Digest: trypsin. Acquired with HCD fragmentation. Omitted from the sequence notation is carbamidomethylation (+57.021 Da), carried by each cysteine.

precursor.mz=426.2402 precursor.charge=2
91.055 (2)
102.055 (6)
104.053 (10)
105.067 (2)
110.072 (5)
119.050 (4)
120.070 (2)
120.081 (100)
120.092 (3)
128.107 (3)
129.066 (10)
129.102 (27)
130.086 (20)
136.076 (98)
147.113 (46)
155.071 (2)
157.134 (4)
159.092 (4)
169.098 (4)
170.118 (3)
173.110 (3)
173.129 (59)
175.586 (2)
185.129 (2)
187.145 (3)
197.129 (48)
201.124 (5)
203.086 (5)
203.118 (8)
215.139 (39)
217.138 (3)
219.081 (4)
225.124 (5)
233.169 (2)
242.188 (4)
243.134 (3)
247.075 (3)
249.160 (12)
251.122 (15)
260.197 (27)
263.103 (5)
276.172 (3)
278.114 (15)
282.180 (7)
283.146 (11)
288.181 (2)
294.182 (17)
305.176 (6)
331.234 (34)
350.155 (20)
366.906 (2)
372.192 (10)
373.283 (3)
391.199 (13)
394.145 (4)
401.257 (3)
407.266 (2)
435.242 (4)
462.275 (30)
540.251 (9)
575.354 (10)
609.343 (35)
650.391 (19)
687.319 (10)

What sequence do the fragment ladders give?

The precursor ion (m/z 426.2402, charge 2+) has a neutral mass of 850.466 Da.

In the y series, reading runs from the C-terminus and begins at water plus a proton (19.018):
y1 147.113: +128.095 = K
y2 260.197: +113.084 = L/I
y3 331.234: +71.037 = A
y4 462.275: +131.041 = M
y5 609.343: +147.068 = F
Difference between MH+ and the last y ion: 242.13 = a gap (could be E + L/I, or K + N, in either order)

That gives <gap 242.13>FMALK; these steps do not settle the rest. Any L could be I.

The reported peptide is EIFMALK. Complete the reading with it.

The gap of 242.13 is EI, calculated 242.127.
The peptide's calculated mass is 850.462 Da.

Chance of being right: 98%
Fragment annotation:
- 147.113: y1
- 260.197: y2
- 331.234: y3
- 462.275: y4
- 609.343: y5
- 305.176: y5²⁺
- 243.134: b2
- 129.102: y1-H2O
- 130.086: y1-NH3
- 242.188: y2-H2O
- 225.124: b2-H2O
- 372.192: b3-H2O
- 102.055: a1
- 215.139: a2
- 157.134: internal-AL-CO
- 185.129: internal-AL
- 203.086: internal-MA
- 350.155: internal-FMA
- 104.053: imm. M
- 120.081: imm. F